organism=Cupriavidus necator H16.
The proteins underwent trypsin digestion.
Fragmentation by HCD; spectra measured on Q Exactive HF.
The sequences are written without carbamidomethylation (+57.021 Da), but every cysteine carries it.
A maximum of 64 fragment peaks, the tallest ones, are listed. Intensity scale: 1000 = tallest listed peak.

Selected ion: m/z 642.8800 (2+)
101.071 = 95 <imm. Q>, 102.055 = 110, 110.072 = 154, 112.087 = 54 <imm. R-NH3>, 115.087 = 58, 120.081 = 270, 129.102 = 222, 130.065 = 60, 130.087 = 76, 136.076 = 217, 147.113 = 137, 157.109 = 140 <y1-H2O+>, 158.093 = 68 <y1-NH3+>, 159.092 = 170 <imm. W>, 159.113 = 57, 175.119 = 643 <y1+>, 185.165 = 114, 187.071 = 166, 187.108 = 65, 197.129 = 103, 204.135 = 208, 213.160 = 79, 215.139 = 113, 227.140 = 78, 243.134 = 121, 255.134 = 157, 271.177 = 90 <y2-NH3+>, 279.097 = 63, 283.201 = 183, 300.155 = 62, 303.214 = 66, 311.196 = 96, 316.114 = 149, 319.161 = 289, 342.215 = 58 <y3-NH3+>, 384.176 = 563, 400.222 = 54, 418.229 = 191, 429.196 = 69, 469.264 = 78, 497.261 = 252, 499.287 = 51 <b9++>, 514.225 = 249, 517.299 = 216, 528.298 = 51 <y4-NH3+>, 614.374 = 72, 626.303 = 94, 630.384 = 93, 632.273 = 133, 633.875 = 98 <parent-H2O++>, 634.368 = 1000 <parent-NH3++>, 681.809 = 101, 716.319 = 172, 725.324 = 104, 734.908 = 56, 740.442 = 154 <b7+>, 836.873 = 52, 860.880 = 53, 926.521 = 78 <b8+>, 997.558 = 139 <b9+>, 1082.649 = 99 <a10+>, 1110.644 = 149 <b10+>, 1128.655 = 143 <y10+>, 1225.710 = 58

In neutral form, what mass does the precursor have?
The m/z less the proton mass (1.00728), all multiplied by 2, is 1283.745 Da.

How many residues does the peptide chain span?
Number of residues: 11.

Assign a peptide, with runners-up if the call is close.
RGQSLVVWAIR
Confidence: almost certain

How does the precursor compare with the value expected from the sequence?
The error is -0.6 ppm, given a calculated m/z of 642.8804.

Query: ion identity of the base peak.
For m/z 634.368, the assignment is parent-NH3++: the whole peptide after loss of ammonia.

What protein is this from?
Glutamate synthase [NADPH] small chain (gltD, Q0K673), residues 456 to 466.